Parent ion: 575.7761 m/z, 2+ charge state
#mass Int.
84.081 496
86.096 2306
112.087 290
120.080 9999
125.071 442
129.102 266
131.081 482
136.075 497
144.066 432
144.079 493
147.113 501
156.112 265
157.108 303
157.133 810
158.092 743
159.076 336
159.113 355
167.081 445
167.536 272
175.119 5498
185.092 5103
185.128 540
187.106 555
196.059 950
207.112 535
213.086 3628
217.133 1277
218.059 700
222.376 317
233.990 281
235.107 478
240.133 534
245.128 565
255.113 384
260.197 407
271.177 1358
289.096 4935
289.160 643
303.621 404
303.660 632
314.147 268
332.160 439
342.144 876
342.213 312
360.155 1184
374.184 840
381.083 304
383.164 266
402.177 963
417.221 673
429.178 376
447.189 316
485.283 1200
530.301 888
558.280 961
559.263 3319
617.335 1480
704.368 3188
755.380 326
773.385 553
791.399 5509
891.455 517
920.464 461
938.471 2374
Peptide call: DPFSSSLQNR (0.99)
Mods: none | Formula: C48H75N15O18 | Calculated mass: 1149.5415 Da | Error: -3.3 ppm | Matched intensity: 64% | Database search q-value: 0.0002 | From protein: ATP-dependent RNA helicase DHX30 (DHX30, Q7L2E3) | Location: 909-918 | Residues the ladder does not order: D1-P2
Identified fragments:
imm. F 120.080
y(7) 791.399
y(1) 175.119
a(2) 185.092
b(2) 213.086
y(6) 704.368
y(8) 938.471
imm. L/I 86.096
y(5) 617.335
internal PF-CO 217.133
b(3) 360.155
y(4) 530.301
b(3)-H2O 342.144
y(1)-NH3 158.092
y(3) 417.221
y(2) 289.160
internal PF 245.128
y(7)-H2O 773.385
internal FS-CO 207.112
internal FS 235.107
y(8)-H2O 920.464
a(3) 332.160
b(4)-H2O 429.178
b(4) 447.189
y(1)-H2O 157.108
imm. R-NH3 112.087

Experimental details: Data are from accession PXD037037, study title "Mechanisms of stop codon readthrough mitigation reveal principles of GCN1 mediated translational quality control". Species in the dataset: Caenorhabditis elegans and Homo sapiens. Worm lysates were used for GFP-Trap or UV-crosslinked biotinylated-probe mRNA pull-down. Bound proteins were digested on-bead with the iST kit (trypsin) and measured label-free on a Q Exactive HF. Protease: trypsin. Mass spectrometer: Q Exactive HF. Fragmentation method: HCD.